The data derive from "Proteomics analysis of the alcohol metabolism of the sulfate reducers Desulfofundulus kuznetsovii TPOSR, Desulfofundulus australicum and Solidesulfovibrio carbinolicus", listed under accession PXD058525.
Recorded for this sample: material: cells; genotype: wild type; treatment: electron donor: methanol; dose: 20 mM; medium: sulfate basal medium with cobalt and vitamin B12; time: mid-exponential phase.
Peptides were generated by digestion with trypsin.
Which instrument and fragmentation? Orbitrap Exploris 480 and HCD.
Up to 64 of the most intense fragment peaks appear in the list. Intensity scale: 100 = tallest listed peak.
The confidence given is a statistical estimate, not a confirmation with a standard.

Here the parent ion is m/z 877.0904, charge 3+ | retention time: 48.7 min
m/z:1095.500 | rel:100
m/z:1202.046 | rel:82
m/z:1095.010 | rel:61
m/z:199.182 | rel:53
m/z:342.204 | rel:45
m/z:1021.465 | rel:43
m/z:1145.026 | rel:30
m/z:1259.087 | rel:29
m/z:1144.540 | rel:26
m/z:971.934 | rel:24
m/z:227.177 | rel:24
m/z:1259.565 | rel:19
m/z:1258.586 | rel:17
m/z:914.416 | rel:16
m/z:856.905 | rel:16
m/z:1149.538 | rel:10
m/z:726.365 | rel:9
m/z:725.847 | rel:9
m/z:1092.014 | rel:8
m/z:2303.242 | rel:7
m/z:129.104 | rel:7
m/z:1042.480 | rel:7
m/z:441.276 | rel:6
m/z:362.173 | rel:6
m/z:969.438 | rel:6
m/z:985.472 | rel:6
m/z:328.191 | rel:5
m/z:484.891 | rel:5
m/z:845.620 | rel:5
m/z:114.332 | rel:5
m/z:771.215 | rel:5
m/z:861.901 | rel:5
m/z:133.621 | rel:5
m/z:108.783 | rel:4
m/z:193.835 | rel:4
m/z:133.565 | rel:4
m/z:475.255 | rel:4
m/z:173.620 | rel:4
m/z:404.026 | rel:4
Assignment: ILDVFVDDFDRVEGIQREFDDS
Reliability: 90%
Mods: none
Chemical formula: C116H173N29O41
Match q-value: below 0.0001
Peaks accounted for:
m/z:1095.500 | rel:100 | label:n/a
m/z:1202.046 | rel:82 | label:y20++
m/z:1095.010 | rel:61 | label:y18++
m/z:199.182 | rel:53 | label:a2
m/z:342.204 | rel:45 | label:b3
m/z:1021.465 | rel:43 | label:y17++
m/z:1145.026 | rel:30 | label:n/a
m/z:1259.087 | rel:29 | label:y21++ M+1
m/z:1144.540 | rel:26 | label:y19++
m/z:971.934 | rel:24 | label:y16++
m/z:227.177 | rel:24 | label:b2
m/z:1259.565 | rel:19 | label:n/a
m/z:1258.586 | rel:17 | label:y21++
m/z:914.416 | rel:16 | label:y15++
m/z:856.905 | rel:16 | label:y14++
m/z:1149.538 | rel:10 | label:n/a
m/z:726.365 | rel:9 | label:n/a
m/z:725.847 | rel:9 | label:y12++
m/z:1092.014 | rel:8 | label:n/a
m/z:2303.242 | rel:7 | label:n/a
m/z:129.104 | rel:7 | label:n/a
m/z:1042.480 | rel:7 | label:n/a
m/z:441.276 | rel:6 | label:b4
m/z:362.173 | rel:6 | label:DVF internal
m/z:969.438 | rel:6 | label:n/a
m/z:985.472 | rel:6 | label:n/a
m/z:328.191 | rel:5 | label:LDV internal
m/z:484.891 | rel:5 | label:n/a
m/z:845.620 | rel:5 | label:n/a
m/z:114.332 | rel:5 | label:n/a
m/z:771.215 | rel:5 | label:n/a
m/z:861.901 | rel:5 | label:n/a
m/z:133.621 | rel:5 | label:n/a
m/z:108.783 | rel:4 | label:n/a
m/z:193.835 | rel:4 | label:n/a
m/z:133.565 | rel:4 | label:n/a
m/z:475.255 | rel:4 | label:LDVF internal
m/z:173.620 | rel:4 | label:n/a
m/z:404.026 | rel:4 | label:n/a